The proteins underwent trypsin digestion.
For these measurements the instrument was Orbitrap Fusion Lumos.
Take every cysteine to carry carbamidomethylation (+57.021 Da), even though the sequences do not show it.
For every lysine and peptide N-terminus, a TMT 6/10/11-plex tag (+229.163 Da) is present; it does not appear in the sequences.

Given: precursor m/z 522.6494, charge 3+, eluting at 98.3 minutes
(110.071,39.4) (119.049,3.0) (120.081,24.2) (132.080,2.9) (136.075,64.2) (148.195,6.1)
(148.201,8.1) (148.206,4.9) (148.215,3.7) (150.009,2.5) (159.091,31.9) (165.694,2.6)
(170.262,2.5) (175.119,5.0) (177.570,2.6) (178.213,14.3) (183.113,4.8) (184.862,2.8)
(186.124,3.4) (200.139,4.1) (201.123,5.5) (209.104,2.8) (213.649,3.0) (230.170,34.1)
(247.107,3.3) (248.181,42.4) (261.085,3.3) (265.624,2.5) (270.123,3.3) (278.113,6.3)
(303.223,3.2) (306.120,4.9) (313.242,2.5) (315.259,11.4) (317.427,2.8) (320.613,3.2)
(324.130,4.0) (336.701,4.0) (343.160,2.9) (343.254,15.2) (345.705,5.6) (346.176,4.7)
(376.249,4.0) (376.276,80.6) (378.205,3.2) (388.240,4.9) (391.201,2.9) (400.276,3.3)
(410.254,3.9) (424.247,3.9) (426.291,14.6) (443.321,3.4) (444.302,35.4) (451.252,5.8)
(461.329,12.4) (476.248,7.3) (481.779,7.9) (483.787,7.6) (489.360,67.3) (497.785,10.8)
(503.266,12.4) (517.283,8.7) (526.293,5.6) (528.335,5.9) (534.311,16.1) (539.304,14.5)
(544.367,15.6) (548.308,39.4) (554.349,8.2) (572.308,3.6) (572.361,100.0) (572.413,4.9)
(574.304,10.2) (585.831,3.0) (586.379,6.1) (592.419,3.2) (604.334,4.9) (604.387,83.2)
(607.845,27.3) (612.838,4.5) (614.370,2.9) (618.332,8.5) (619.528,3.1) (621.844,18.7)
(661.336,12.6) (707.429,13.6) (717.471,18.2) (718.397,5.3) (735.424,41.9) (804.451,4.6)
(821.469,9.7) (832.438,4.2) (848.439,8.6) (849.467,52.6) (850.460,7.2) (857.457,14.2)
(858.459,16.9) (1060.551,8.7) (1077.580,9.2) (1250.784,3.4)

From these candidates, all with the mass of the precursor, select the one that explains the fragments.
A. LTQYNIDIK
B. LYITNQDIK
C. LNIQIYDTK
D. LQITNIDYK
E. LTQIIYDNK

Choice A (LTQYNIDIK). Matched ions (b and y): 10 for A, 5 for B, 3 for C, 3 for D and 5 for E.

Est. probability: 99%
Marked peaks: 572.361 (b3); 604.387 (y3); 376.276 (y1); 489.360 (y2); 136.075 (imm Y); 849.467 (b5); 735.424 (b4); 444.302 (b2); 230.170 (tag ion); 717.471 (y4); 544.367 (a3); 343.254 (b1); 426.291 (b2-H2O); 707.429 (a4); 315.259 (a1); 821.469 (a5); 1077.580 (b7); 1060.551 (b7-NH3); 554.349 (b3-H2O); 278.113 (YN internal); 586.379 (y3-H2O); 718.397 (b4-NH3); 832.438 (b5-NH3); 343.160 (NID internal)